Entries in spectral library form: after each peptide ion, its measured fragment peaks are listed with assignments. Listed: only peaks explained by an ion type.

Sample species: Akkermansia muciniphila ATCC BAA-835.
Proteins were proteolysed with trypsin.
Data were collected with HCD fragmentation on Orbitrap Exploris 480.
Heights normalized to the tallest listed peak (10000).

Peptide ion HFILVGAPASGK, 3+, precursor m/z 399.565
m/z: 110.071 | ab: 1792 | label: imm. H
m/z: 120.081 | ab: 6558 | label: imm. F
m/z: 129.102 | ab: 2993 | label: y1-H2O
m/z: 141.102 | ab: 978 | label: internal-AP-CO
m/z: 147.113 | ab: 1182 | label: y1
m/z: 169.097 | ab: 1365 | label: internal-AP
m/z: 199.180 | ab: 2725 | label: internal-IL-CO
m/z: 204.135 | ab: 1071 | label: y2
m/z: 227.176 | ab: 1422 | label: internal-IL
m/z: 230.132 | ab: 6055 | label: y5^2+
m/z: 257.140 | ab: 1224 | label: a2
m/z: 285.134 | ab: 4167 | label: b2
m/z: 291.166 | ab: 3362 | label: y3
m/z: 362.204 | ab: 2411 | label: y4
m/z: 380.208 | ab: 2808 | label: b3-H2O
m/z: 441.247 | ab: 983 | label: y5-H2O
m/z: 459.256 | ab: 10000 | label: y5
m/z: 587.316 | ab: 4739 | label: y7
m/z: 667.392 | ab: 3550 | label: b6
Estimated probability: 99%

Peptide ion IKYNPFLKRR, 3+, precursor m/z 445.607
m/z: 120.081 | ab: 181 | label: imm. F
m/z: 136.076 | ab: 560 | label: imm. Y
m/z: 175.119 | ab: 1139 | label: y1
m/z: 242.187 | ab: 223 | label: b2
m/z: 278.114 | ab: 272 | label: internal-YN
m/z: 400.251 | ab: 605 | label: y6-NH3^2+
m/z: 407.912 | ab: 737 | label: y9^3+
m/z: 408.764 | ab: 1394 | label: y6^2+
m/z: 457.274 | ab: 308 | label: y7-NH3^2+
m/z: 465.785 | ab: 1420 | label: y7^2+
m/z: 538.806 | ab: 604 | label: y8-NH3^2+
m/z: 547.317 | ab: 10000 | label: y8^2+
m/z: 602.853 | ab: 760 | label: y9-NH3^2+
m/z: 611.365 | ab: 5292 | label: y9^2+
m/z: 799.494 | ab: 389 | label: y6-NH3
m/z: 816.520 | ab: 426 | label: y6
Estimated probability: 99%

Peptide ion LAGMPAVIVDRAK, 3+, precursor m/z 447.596
m/z: 104.053 | ab: 1438 | label: imm. M
m/z: 129.102 | ab: 754 | label: y1-H2O
m/z: 141.102 | ab: 1053 | label: internal-PA-CO
m/z: 147.112 | ab: 502 | label: y1
m/z: 157.134 | ab: 3262 | label: a2
m/z: 169.097 | ab: 2786 | label: internal-PA
m/z: 185.129 | ab: 1742 | label: b2
m/z: 242.150 | ab: 1259 | label: b3
m/z: 268.165 | ab: 2128 | label: internal-PAV
m/z: 351.220 | ab: 433 | label: y6^2+
m/z: 357.159 | ab: 414 | label: internal-AGMP
m/z: 374.251 | ab: 1036 | label: y3
m/z: 381.247 | ab: 512 | label: internal-PAVI
m/z: 400.752 | ab: 595 | label: y7^2+
m/z: 436.273 | ab: 327 | label: y8^2+
m/z: 484.798 | ab: 10000 | label: y9^2+
m/z: 489.277 | ab: 1593 | label: y4
m/z: 541.276 | ab: 563 | label: b6
m/z: 578.829 | ab: 761 | label: y11^2+
m/z: 588.346 | ab: 4561 | label: y5
m/z: 614.347 | ab: 1041 | label: y12^2+
m/z: 701.431 | ab: 6724 | label: y6
m/z: 800.498 | ab: 3171 | label: y7
m/z: 871.537 | ab: 2334 | label: y8
m/z: 968.589 | ab: 3311 | label: y9
Estimated probability: 99%

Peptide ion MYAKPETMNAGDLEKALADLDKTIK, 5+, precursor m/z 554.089
m/z: 104.053 | ab: 10000 | label: imm. M
m/z: 129.102 | ab: 9907 | label: y1-H2O
m/z: 136.076 | ab: 2389 | label: imm. Y
m/z: 147.113 | ab: 1197 | label: y1
m/z: 200.139 | ab: 1212 | label: internal-AK
m/z: 267.116 | ab: 5269 | label: a2
m/z: 359.229 | ab: 1251 | label: y6^2+
m/z: 544.317 | ab: 1263 | label: y10^2+
m/z: 604.365 | ab: 1436 | label: y5
m/z: 608.368 | ab: 1344 | label: y11^2+
m/z: 758.395 | ab: 2739 | label: y21^3+
m/z: 815.456 | ab: 4175 | label: y15^2+
m/z: 821.387 | ab: 1456 | label: b7
m/z: 832.483 | ab: 1201 | label: y7
m/z: 850.976 | ab: 2035 | label: y16^2+
m/z: 903.514 | ab: 1665 | label: y8
m/z: 908.001 | ab: 2352 | label: y17^2+
m/z: 1087.641 | ab: 1180 | label: y10
Estimated probability: 99%